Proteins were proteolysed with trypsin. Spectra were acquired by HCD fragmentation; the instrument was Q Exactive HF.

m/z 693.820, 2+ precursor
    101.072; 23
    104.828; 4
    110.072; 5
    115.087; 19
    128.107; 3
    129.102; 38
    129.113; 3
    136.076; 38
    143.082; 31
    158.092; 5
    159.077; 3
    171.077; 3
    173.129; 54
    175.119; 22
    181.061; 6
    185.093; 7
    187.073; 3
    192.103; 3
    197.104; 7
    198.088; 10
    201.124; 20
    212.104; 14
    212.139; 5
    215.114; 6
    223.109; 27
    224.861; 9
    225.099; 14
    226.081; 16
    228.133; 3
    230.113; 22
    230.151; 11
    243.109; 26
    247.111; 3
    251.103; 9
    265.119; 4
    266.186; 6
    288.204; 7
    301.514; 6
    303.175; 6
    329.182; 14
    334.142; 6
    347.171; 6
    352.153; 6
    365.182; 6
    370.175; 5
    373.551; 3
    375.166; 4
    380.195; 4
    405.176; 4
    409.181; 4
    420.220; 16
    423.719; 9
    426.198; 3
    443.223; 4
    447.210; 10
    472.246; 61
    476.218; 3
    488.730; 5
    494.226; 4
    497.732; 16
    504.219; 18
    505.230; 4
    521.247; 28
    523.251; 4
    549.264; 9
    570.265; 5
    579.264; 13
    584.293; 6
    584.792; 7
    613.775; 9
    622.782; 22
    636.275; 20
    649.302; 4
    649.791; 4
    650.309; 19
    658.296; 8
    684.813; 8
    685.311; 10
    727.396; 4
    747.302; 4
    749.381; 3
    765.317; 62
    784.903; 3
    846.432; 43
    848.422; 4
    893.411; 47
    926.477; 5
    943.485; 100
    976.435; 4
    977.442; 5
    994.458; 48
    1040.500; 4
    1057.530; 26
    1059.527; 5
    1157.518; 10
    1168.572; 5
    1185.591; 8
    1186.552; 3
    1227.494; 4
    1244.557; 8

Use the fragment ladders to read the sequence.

The precursor appears at m/z 693.820 with charge 2+; its neutral mass is 1385.625 Da.

y series, C-terminal end first, starting from the mass of water plus a proton (19.018):
y1 175.119: +156.101 = R
y2 303.175: +128.056 = Q
y 521.247: +218.072 = a mass that would fit A + M(+15.99), or M + S
y 636.275: +115.028 = D
y 765.317: +129.042 = E
y 893.411: +128.094 = K
y 994.458: +101.047 = T
y 1157.518: +163.060 = Y
y 1244.557: +87.039 = S
Gap between the last y ion and the whole peptide (MH+): 142.08 = maybe A + A

Reading from the N-terminal end, the b series starts at a proton (1.007):
b2 143.082: +142.075 = maybe A + A
b3 230.113: +87.031 = S
b5 494.226: +264.113 = a mass that would fit T + Y

The steps fix {142.075}SYTKED{218.072}QR, where a mass stands for residues that they leave open.

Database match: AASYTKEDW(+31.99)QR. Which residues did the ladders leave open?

Gap 142.075 -> AA (142.074)
Gap 218.072 -> W(+31.99) (218.069)
Its calculated mass is 1385.621 Da, and the precursor gives 1385.625.

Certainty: 0.90
Peaks accounted for:
mz,ion
101.072,immonium Q
115.087,a2
129.113,immonium R
136.076,immonium Y
143.082,b2
158.092,y1-17
159.077,internal AS
175.119,y1
212.104,b3-18
212.139,internal TK-18
223.109,internal SY-28
230.113,b3
230.151,internal TK
251.103,internal SY
265.119,internal YT
303.175,y2
334.142,internal SYT-18
352.153,internal SYT
375.166,b4-18
447.210,y6(2+)
476.218,b5-18
488.730,y7-18(2+)
494.226,b5
497.732,y7(2+)
504.219,y3-17
521.247,y3
570.265,y8-18(2+)
579.264,y8(2+)
613.775,y9-18(2+)
622.782,y9(2+)
636.275,y4
649.302,y10-18(2+)
649.791,y10-17(2+)
658.296,y10(2+)
684.813,parent-18(2+)
685.311,parent-17(2+)
747.302,y5-18
765.317,y5
893.411,y6
977.442,y7-17
994.458,y7
1157.518,y8
1244.557,y9